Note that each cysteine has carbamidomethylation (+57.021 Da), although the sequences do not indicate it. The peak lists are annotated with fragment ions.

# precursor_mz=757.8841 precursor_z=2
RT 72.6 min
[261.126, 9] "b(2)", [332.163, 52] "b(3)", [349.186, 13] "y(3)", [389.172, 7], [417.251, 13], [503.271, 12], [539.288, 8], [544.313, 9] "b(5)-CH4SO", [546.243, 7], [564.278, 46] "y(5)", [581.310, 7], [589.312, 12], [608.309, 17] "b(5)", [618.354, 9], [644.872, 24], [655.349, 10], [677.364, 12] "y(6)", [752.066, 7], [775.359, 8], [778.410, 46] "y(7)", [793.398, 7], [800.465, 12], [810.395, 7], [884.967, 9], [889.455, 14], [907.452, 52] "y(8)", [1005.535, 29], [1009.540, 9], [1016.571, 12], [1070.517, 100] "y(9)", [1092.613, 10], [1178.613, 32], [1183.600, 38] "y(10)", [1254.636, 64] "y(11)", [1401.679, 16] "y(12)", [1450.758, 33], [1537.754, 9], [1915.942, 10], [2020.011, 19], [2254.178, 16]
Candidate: LM[Oxidation]ALYETISQAMK 0.99
Formula: C66H111N15O21S2
Monoisotopic mass: 1513.7520 Da
Share of listed intensity explained: 57%
Backbone bonds with an ion: 9 of 12
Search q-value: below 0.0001
Protein match: Apolipoprotein A-I-2 (O57524)
Position in protein: 249-261
Neutral mass: 1513.754 Da
Residues the ladder does not order: S9-Q10, A11-K13

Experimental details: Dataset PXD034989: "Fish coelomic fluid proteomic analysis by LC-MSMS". Enzyme: trypsin. The instrument in this experiment was timsTOF Pro.